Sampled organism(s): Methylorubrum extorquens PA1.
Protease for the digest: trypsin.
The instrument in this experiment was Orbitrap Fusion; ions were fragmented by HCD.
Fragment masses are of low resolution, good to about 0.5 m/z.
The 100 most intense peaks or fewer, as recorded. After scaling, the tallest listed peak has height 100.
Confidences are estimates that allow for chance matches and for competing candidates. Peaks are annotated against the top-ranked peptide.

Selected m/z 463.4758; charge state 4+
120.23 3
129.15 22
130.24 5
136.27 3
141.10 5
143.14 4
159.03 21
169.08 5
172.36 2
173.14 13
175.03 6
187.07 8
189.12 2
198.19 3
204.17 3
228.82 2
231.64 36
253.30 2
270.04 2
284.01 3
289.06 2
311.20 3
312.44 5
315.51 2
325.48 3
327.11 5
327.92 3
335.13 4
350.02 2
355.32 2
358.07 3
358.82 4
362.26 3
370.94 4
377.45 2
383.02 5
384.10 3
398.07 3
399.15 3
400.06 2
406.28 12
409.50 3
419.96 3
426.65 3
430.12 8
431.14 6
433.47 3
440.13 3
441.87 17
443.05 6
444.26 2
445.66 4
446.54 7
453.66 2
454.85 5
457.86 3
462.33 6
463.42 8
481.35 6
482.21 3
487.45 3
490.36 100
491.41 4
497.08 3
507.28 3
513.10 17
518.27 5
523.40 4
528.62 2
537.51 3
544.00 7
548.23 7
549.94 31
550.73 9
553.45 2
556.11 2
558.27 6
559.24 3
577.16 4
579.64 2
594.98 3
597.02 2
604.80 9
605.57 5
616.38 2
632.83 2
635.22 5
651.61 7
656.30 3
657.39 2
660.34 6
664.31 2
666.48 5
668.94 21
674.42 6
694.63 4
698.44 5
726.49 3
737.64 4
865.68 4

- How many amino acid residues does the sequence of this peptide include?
  The peptide is 16 residues long.

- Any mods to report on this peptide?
  No modification to report.

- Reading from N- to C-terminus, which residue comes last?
  Arginine, symbol R.

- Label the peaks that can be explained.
  y8^2 490.36 | y3^2 231.64 | a2 159.03 | y11^2 668.94 | y13^3 513.10 | y7^2 441.87 | y6^2 406.28 | y10^2 604.80 | b2 187.07 | y1 175.03 | y5 664.31

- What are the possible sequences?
  DAQSLKNDPAFSDMRR (prob. 99%)

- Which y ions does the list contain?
  y1, y3, y5, y6, y7, y8, y10, y11 and y13.